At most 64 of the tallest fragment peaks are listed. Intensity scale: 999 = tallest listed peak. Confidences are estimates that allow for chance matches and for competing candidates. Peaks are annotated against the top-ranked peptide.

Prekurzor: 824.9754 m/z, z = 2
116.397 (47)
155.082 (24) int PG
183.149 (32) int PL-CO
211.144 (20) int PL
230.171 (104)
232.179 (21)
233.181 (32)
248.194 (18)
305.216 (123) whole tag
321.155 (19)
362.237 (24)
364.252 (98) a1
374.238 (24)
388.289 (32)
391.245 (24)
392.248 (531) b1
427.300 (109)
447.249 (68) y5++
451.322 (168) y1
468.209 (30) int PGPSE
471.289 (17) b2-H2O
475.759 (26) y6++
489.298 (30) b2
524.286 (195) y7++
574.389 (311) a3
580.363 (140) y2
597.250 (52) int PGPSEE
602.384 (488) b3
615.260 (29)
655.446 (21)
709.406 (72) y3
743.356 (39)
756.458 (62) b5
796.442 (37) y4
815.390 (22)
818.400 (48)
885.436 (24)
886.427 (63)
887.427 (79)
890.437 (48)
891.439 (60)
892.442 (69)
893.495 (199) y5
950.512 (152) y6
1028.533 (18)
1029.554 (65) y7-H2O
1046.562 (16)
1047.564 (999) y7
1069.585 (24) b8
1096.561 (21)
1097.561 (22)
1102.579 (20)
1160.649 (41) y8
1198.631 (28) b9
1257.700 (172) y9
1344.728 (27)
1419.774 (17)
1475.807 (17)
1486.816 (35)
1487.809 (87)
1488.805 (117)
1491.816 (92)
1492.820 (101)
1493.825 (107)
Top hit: [TMTpro]-SPLPGPSEEK[TMTpro], probability 99%
Mods: a TMTpro tag on the N-terminus and a TMTpro tag on K10
Molecular formula: C61[13C]14H123N13[15N]4O23
Theoretical neutral mass: 1647.9329 Da
Precursor mass error: +2.0 ppm
Explained intensity: 72%
Bonds covered: 9 of 9
Source protein: Chromatin assembly factor 1 subunit B (CHAF1B, Q13112)
Species: Homo sapiens

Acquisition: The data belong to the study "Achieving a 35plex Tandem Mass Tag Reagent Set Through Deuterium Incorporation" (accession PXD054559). The origin of the sample is Homo sapiens. Conditions of this sample: material: cells. The proteins were cleaved with trypsin. Fragmented using HCD.